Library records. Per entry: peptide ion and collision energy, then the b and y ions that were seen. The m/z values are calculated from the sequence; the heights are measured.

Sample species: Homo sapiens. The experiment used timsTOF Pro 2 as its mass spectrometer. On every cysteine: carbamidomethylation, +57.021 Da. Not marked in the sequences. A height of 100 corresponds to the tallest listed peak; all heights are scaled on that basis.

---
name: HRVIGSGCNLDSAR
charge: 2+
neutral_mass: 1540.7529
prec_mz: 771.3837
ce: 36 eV
mzs: [294.167, 333.188, 393.236, 561.299, 650.373, 1036.448, 1149.532, 1209.579, 1248.600, 1367.648]
intensities: [98, 55, 83, 58, 30, 45, 53, 100, 62, 70]
ion: ["b2", "y3", "b3", "y5", "b6", "y10", "y11", "b11", "y12", "b13"]

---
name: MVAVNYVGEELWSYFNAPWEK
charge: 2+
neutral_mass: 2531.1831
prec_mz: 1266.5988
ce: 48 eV
mzs: [401.222, 462.235, 515.265, 559.287, 678.328, 744.367, 777.396, 891.436, 1092.503, 1141.531, 1327.611, 1391.666]
intensities: [34, 39, 30, 100, 35, 14, 30, 14, 15, 30, 15, 18]
ion: ["b4", "y3", "b5", "y4", "b6", "y6", "b7", "y7", "b10", "y9", "y10", "b12"]

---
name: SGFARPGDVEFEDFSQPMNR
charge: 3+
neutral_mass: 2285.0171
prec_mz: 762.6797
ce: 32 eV
mzs: [259.131, 289.162, 363.166, 366.677, 420.202, 440.211, 444.222, 497.724, 508.743, 517.255, 519.267, 562.245, 582.278, 635.780, 645.314, 646.799, 704.312, 732.346, 777.847, 788.369, 807.349, 821.363, 879.414, 884.386, 885.392, 887.437, 994.441, 997.955, 1016.480, 1123.484, 1163.548, 1270.552, 1292.591, 1407.618, 1554.686, 1641.718]
intensities: [17, 17, 21, 11, 21, 20, 21, 22, 25, 100, 59, 32, 37, 9, 19, 9, 18, 46, 9, 22, 9, 4, 19, 4, 15, 4, 64, 4, 23, 36, 15, 16, 4, 13, 10, 12]
ion: ["y4++", "y2", "b4", "y6++", "y3", "y7++", "b9++", "y8++", "b10++", "y4", "b5", "y9++", "b11++", "y10++", "y5", "b12++", "b13++", "y6", "b14++", "b8", "y13++", "b15++", "y7", "y15++", "b16++", "b9", "y8", "y17++", "b10", "y9", "b11", "y10", "b12", "b13", "b14", "b15"]

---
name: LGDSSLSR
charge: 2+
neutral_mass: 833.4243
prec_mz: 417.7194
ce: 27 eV
mzs: [375.235, 462.267, 549.299, 664.326, 721.348]
intensities: [26, 95, 87, 100, 88]
ion: ["y3", "y4", "y5", "y6", "y7"]

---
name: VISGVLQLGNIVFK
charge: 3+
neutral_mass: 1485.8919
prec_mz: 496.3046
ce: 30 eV
mzs: [294.181, 339.203, 393.250, 456.282, 459.774, 506.334, 677.398, 790.482]
intensities: [34, 76, 96, 100, 63, 63, 14, 51]
ion: ["y2", "y6++", "y3", "b5", "y8++", "y4", "y6", "y7"]

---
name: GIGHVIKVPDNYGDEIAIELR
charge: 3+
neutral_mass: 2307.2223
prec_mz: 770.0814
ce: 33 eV
mzs: [288.203, 365.193, 417.246, 451.285, 464.262, 508.275, 508.798, 530.330, 565.819, 577.346, 589.806, 601.367, 647.351, 675.862, 705.441, 714.451, 733.375, 752.868, 797.897, 804.509, 843.493, 854.439, 866.449, 889.957, 922.991, 946.499, 958.520, 972.525, 1011.021, 1015.542, 1069.566, 1130.632, 1178.605, 1292.648, 1293.695, 1504.728]
intensities: [64, 36, 75, 46, 40, 58, 36, 52, 20, 29, 23, 54, 37, 39, 20, 59, 21, 37, 39, 22, 13, 23, 23, 28, 100, 54, 20, 9, 9, 31, 70, 18, 10, 10, 30, 10]
ion: ["y2", "b4", "y3", "b9++", "b5", "y9++", "b10++", "y4", "b11++", "b6", "y10++", "y5", "b12++", "b13++", "b7", "y6", "b14++", "y13++", "b15++", "b8", "y7", "b16++", "y15++", "b17++", "y16++", "b18++", "y8", "y17++", "b19++", "y9", "y19++", "b11", "y10", "y11", "b12", "y13"]

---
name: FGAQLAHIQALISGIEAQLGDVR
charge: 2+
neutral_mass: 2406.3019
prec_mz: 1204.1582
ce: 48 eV
mzs: [274.187, 389.214, 404.193, 517.277, 687.378, 725.373, 966.516, 1037.553, 1057.564, 1350.753, 1682.944]
intensities: [36, 100, 46, 15, 16, 34, 15, 76, 51, 15, 39]
ion: ["y2", "y3", "b4", "b5", "y6", "b7", "b9", "b10", "y10", "b13", "y16"]

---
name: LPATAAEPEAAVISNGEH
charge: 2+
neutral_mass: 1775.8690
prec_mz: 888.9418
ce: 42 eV
mzs: [282.181, 342.141, 383.229, 454.266, 456.184, 525.303, 543.216, 654.346, 656.300, 755.368, 826.405, 880.441, 897.442, 951.478, 1022.515, 1121.584, 1123.538, 1234.668, 1252.580, 1321.700, 1323.618, 1394.655, 1492.764, 1495.702]
intensities: [44, 30, 20, 69, 34, 8, 86, 60, 42, 46, 74, 34, 50, 30, 28, 27, 51, 38, 32, 18, 100, 39, 8, 18]
ion: ["b3", "y3", "b4", "b5", "y4", "b6", "y5", "b7", "y6", "y7", "y8", "b9", "y9", "b10", "b11", "b12", "y11", "b13", "y12", "b14", "y13", "y14", "b16", "y15"]

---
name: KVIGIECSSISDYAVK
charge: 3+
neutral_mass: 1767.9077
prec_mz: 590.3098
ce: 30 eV
mzs: [317.218, 398.276, 480.282, 487.752, 511.360, 595.309, 640.403, 682.341, 795.425, 800.433, 882.457, 969.489, 974.498]
intensities: [31, 45, 67, 51, 64, 80, 25, 100, 48, 14, 28, 11, 11]
ion: ["y3", "b4", "y4", "b9++", "b5", "y5", "b6", "y6", "y7", "b7", "y8", "y9", "b9"]

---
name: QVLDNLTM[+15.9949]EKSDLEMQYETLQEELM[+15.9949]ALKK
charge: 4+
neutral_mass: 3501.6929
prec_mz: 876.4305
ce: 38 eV
mzs: [275.208, 388.292, 424.749, 456.245, 459.329, 553.300, 606.364, 660.366, 683.372, 719.448, 784.420, 806.419, 870.448, 882.413, 977.534, 1092.495, 1105.592, 1158.061, 1218.676, 1319.724, 1448.766]
intensities: [29, 46, 57, 24, 29, 72, 33, 88, 34, 86, 100, 52, 72, 29, 51, 82, 12, 25, 29, 27, 17]
ion: ["y2", "y3", "y7++", "b4", "y4", "y9++", "y5", "y11++", "b6", "y6", "b7", "y13++", "y14++", "b15++", "y8", "b18++", "y9", "y19++", "y10", "y11", "y12"]

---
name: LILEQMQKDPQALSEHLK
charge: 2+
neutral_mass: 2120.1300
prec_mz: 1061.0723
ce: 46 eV
mzs: [469.302, 597.361, 613.330, 726.414, 728.401, 856.460, 1022.563, 1099.582, 1137.590, 1524.784]
intensities: [65, 100, 29, 29, 65, 32, 62, 82, 62, 38]
ion: ["b4", "b5", "y5", "y6", "b6", "b7", "y9", "b9", "y10", "y13"]